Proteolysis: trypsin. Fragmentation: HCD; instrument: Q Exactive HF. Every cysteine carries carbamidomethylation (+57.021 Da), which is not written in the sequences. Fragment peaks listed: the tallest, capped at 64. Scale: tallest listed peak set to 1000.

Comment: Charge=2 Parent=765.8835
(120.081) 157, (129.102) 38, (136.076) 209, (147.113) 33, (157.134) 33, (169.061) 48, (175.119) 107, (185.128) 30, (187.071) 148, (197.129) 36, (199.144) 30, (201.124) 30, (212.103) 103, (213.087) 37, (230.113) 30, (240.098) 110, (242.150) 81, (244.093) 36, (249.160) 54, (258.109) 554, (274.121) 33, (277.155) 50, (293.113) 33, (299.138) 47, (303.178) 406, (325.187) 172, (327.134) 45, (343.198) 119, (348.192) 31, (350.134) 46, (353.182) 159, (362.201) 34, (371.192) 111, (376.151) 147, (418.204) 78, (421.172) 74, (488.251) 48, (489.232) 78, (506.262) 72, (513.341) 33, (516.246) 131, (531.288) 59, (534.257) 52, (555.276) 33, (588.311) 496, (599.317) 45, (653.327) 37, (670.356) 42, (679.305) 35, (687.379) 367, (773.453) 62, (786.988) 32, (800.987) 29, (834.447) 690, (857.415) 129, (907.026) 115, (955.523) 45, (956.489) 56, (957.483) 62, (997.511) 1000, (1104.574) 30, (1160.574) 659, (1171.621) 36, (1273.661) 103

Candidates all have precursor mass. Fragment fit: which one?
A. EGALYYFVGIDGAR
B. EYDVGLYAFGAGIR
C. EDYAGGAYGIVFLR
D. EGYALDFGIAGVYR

Answer: A
Series b and y, matched ions: 14 for A, 2 for B, 1 for C and 6 for D.

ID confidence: almost certain
Marked peaks: y1 = 175.119; y3 = 303.178; y4 = 418.204; y5 = 531.288; y6 = 588.311; y7 = 687.379; y8 = 834.447; y9 = 997.511; y10 = 1160.574; y11 = 1273.661; b2 = 187.071; b3 = 258.109; b4 = 371.192; b5 = 534.257; y7-17 = 670.356; b2-18 = 169.061; b3-18 = 240.098; b4-18 = 353.182; b5-18 = 516.246; b6-18 = 679.305; a3 = 230.113; a4 = 343.198; a5 = 506.262; int AL-28 = 157.134; int AL = 185.128; int GAL = 242.150; int DGA = 244.093; int LY-28 = 249.160; int LY = 277.155; int YY-28 = 299.138; int YY = 327.134; int ALY = 348.192; immonium F = 120.081; immonium Y = 136.076